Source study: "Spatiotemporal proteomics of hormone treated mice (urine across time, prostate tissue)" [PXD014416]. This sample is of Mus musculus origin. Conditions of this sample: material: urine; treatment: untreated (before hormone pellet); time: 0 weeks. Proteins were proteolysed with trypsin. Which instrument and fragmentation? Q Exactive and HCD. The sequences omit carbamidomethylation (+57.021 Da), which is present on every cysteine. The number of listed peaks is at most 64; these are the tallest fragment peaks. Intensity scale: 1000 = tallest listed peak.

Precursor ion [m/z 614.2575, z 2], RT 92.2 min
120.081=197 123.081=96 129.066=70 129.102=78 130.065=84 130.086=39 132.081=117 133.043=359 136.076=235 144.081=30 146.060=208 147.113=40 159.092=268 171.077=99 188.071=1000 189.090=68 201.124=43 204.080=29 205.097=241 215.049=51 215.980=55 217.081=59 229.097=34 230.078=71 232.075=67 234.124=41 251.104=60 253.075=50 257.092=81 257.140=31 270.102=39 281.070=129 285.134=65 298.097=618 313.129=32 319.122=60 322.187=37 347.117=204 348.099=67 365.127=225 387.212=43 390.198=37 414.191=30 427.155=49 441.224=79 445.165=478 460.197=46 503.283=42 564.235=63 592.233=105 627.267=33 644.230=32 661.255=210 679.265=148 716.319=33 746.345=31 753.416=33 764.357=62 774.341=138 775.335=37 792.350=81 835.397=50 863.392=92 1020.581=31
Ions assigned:
205.097 → y1 +W
365.127 → y2 +C
298.097 → b2 +CH
445.165 → b3 +F
592.233 → b4 +F
679.265 → b5 +S
792.350 → b6 +L
863.392 → b7 +A
347.117 → y2-H2O
427.155 → b3-H2O
661.255 → b5-H2O
774.341 → b6-H2O
133.043 → a1
270.102 → a2
564.235 → a4
764.357 → a6
835.397 → a7
201.124 → int. SL
204.080 → int. AC-CO
232.075 → int. AC
257.140 → int. HF-CO
285.134 → int. HF
120.081 → imm F
159.092 → imm W
Rank 1: CHFFSLACW (0.99)
Error: +0.3 ppm | Bond coverage: 7 of 8 | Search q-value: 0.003 | From protein: Napsin-A (Napsa, O09043) | Species: Mus musculus | Observed mass: 1226.500 Da | Residues whose order the peaks leave open: C1-H2